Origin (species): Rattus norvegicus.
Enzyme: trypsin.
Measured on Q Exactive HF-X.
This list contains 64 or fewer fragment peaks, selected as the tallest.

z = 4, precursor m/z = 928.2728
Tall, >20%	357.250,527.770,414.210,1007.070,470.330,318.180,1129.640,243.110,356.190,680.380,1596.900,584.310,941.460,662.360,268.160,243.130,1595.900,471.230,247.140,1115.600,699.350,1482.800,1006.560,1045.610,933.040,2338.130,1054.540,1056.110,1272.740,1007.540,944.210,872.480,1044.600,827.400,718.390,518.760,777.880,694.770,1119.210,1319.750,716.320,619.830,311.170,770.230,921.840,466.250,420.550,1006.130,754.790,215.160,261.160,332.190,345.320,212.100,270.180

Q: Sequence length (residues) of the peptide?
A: The peptide is 32 residues long.

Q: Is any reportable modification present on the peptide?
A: Yes. To report: oxidation on M7.

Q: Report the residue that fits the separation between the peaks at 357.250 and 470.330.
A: The gap equals 113.080 and corresponds to leucine or isoleucine (L/I), which has a residue mass of 113.084.

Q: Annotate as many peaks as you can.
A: 357.250 [y3], 470.330 [y4], 1044.600 [y9], 1319.750 [y11], 1482.800 [y12], 1595.900 [y13], 933.040 [y16 2+], 1006.560 [y17 2+], 1056.110 [y18 2+], 1129.640 [y19 2+], 243.110 [b2], 356.190 [b3], 680.380 [b6], 827.400 [b7], 941.460 [b8], 1054.540 [b9], 662.360 [b6-H2O], 270.180 [internal AVV], 318.180 [internal VFA], 699.350 [internal PNLM(ox)NL], 1007.070 [y17 2+ isotope], 1045.610 [y9 isotope], 1596.900 [y13 isotope]

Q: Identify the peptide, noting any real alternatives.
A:
* QNLPNLM(ox)NLIATIFVFAVVIYFQGFRVDLPIK, probability 99%

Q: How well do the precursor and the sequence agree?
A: From the calculated m/z, 928.2690, an error of +4.1 ppm follows.

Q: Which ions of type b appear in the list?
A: b2, b3, b6, b7, b8 and b9.